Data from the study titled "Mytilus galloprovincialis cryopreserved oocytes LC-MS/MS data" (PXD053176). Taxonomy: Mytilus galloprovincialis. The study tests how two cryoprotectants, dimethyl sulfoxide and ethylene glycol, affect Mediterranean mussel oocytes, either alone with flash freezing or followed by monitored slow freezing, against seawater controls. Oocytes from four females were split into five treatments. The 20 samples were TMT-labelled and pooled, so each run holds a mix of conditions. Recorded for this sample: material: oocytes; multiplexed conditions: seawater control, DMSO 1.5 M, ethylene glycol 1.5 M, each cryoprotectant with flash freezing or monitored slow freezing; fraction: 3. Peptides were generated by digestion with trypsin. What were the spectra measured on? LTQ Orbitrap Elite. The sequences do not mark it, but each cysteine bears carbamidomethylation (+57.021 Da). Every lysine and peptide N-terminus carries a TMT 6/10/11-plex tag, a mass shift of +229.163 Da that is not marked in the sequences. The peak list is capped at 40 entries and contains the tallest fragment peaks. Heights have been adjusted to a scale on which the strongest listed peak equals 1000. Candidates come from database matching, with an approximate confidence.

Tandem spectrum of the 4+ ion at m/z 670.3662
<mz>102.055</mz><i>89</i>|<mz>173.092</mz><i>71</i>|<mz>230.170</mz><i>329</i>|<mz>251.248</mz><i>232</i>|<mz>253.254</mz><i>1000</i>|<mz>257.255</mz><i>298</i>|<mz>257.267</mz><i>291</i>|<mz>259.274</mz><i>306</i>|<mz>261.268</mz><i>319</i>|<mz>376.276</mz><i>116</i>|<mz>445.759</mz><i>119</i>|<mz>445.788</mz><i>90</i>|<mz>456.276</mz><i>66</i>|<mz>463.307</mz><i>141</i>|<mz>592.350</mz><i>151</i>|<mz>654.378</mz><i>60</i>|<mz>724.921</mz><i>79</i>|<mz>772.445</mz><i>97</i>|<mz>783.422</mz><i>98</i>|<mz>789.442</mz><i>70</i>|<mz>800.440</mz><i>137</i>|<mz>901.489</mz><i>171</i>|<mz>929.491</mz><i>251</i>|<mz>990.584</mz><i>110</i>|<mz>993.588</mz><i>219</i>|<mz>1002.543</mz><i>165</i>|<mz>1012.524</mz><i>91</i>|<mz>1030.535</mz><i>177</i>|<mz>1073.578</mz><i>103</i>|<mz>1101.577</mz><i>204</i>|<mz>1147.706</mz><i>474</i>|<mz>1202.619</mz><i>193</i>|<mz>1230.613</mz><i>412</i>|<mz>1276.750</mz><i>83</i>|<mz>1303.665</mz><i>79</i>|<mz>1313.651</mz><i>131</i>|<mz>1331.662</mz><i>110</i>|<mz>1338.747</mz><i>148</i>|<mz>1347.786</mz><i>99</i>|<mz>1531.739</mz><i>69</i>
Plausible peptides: {"RSPTEETAETAEPTKESK": 0.99}
Modifications: only the fixed ones
Formula: C105[13C]12H195N26[15N]3O41
Precursor mass error: -0.8 ppm
Protein match: Glycogenin glucosyltransferase (MGAL_10B012400, A0A8B6HP07)
Taxon: Mytilus galloprovincialis
Residues the ladder does not order: R1-E5, P13-K15
Fragment annotation: immonium E at 102.06, int. TA at 173.09, intact tag at 230.17, y1+ at 376.28, b2-NH3+ at 456.28, y2+ at 463.31, y3+ at 592.35, b4-NH3+ at 654.38, y9++ at 724.92, a5+ at 772.45, b5-NH3+ at 783.42, y10++ at 789.44, b5+ at 800.44, a6+ at 901.49, b6+ at 929.49, a7+ at 1002.54, b7-H2O+ at 1012.52, b7+ at 1030.54, a8+ at 1073.58, b8+ at 1101.58, y6+ at 1147.71, a9+ at 1202.62, b9+ at 1230.61, y7+ at 1276.75, a10+ at 1303.67, b10-H2O+ at 1313.65, b10+ at 1331.66, y8+ at 1347.79, b12+ at 1531.74